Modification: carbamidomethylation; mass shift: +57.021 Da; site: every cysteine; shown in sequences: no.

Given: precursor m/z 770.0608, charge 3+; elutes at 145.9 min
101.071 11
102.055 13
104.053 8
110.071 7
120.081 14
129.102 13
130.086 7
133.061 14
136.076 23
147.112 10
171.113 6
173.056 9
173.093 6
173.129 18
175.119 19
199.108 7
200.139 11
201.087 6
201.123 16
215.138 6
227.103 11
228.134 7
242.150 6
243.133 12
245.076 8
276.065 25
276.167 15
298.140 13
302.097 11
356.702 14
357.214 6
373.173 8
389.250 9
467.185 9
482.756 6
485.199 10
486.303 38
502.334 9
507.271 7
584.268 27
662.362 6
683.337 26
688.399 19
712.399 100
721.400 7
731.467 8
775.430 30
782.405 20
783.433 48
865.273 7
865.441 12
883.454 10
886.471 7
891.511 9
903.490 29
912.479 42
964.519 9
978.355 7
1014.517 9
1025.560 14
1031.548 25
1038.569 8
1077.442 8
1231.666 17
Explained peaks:
y1	175.119
y2	276.167
y3	389.250
y4	486.303
y6	712.399
y6^2	356.702
y7	783.433
y8	912.479
y9	1025.560
b5	485.199
b6	584.268
b7	683.337
b8	782.405
b9	883.454
y17-H2O^2	903.490
b5-H2O	467.185
b9-H2O	865.441
b10-H2O	964.519
int AV	171.113
int GD	173.056
int EA-CO	173.093
int VT-CO	173.129
int PE-CO	199.108
int EA	201.087
int VT	201.123
int IT	215.138
int PE	227.103
int EL	243.133
int DE	245.076
int EAP	298.140
int GDE	302.097
int SAVV	357.214
int TVGD	373.173
imm E	102.055
First choice: DPNSAVVVTVGDELEAPEPITR
Probability correct: 99%
Mods: none | Molecular formula: C99H162N26O37 | Bonds covered: 13 of 21 | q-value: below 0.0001 | Neutral mass: 2307.161 Da | Residues whose order the peaks leave open: D1-A5, V10-E13, P17-E18

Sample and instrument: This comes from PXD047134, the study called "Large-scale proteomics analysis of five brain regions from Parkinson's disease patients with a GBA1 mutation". Taxon: Homo sapiens. Experimental condition: material: brain tissue; clinical group: idiopathic Parkinson's disease. Proteolysis was carried out with trypsin. Acquisition details: instrument Q Exactive HF, fragmentation HCD.